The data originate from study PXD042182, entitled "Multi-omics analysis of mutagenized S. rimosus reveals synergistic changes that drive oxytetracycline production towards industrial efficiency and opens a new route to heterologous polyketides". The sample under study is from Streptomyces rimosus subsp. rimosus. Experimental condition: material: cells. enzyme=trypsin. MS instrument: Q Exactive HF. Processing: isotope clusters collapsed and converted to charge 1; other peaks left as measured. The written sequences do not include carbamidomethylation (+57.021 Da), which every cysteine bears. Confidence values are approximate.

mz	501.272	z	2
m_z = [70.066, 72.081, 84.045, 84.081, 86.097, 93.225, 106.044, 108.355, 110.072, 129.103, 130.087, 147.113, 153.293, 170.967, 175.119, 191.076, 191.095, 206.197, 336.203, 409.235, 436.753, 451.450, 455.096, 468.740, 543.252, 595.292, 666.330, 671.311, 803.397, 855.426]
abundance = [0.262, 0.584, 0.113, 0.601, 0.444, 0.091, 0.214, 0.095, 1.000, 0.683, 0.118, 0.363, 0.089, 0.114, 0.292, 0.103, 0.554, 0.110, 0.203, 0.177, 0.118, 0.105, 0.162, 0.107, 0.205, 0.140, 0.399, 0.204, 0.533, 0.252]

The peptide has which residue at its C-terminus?
R, arginine.

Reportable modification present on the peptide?
Negative.

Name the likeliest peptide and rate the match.
VVHAADHPR
ID confidence: 85%
Other possibilities: ERQEQLAK, 10%
More than one peptide fits the precursor and some of the fragments.

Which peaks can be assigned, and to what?
  175.119 y1
  409.235 y3
  595.292 y5
  666.330 y6
  803.397 y7
  336.203 b3
  70.066 immonium P
  72.081 immonium V
  110.072 immonium H

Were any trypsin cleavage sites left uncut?
No missed sites.

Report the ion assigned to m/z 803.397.
Ion: y7. m/z: 803.397. Corresponds to the last 7 residues (HAADHPR), charge 1+.